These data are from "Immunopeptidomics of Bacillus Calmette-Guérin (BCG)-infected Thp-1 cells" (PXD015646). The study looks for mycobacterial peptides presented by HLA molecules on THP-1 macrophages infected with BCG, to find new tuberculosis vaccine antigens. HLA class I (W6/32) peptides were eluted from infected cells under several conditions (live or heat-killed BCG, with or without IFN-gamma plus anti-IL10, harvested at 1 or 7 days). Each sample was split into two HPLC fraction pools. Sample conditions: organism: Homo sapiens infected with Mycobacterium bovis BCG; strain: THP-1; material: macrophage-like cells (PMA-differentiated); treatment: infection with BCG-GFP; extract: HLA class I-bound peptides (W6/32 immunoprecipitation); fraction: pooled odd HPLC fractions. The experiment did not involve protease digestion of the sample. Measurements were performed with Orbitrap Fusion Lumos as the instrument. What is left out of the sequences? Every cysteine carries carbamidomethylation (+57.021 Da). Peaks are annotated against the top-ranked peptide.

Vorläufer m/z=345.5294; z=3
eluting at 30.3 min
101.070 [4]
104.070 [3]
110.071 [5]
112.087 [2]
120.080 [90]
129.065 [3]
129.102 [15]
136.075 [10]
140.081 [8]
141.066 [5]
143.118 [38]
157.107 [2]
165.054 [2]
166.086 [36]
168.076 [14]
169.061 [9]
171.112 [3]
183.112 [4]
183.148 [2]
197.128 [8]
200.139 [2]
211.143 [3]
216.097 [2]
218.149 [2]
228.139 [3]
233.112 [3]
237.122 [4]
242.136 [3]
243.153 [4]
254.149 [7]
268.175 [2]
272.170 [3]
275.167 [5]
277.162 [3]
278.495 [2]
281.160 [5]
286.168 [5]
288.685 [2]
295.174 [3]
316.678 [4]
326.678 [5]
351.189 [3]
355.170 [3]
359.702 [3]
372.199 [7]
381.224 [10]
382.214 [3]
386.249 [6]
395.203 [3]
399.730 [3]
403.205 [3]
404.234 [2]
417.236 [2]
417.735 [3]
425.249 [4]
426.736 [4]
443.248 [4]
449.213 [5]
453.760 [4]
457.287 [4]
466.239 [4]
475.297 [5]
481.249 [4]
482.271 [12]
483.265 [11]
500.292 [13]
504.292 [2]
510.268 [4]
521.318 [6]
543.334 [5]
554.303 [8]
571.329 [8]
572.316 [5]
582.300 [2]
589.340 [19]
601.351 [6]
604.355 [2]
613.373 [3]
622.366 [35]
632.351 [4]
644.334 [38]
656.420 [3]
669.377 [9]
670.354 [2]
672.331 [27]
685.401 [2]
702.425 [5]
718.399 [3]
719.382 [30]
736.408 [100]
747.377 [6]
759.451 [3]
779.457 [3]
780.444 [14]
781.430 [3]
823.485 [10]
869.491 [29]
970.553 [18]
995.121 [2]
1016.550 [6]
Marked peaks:
101.07  a1
112.09  imm R-NH3
120.08  imm F
143.12  internal GI-CO
166.09  y1
168.08  b2-H2O
169.06  b2-NH3
171.11  internal GI
183.11  y3(2+)
200.14  internal KA
216.10  internal NT
237.12  y2
281.16  b3-H2O
326.68  b6-H2O(2+)
359.70  y6-H2O(2+)
372.20  internal NTR
386.25  internal TRK
395.20  b4-H2O
399.73  b7(2+)
425.25  y7(2+)
426.74  b8-NH3(2+)
453.76  y8(2+)
457.29  internal TRKA
500.29  internal NTRK
504.29  y4-NH3
521.32  y4
604.36  y5-H2O
622.37  y5
670.35  b6
718.40  y6-H2O
719.38  y6-NH3
736.41  y6
780.44  b7-H2O
781.43  b7-NH3
869.49  b8
Ranked matches: {"QGINTRKAF": "99%"}
PTMs: none; Molecular formula: C45H75N15O13; Monoisotopic mass: 1033.5669 Da; Precursor error: -0.5 ppm; Intensity explained: 56%; Measured neutral mass: 1033.566 Da; Order taken from the database: none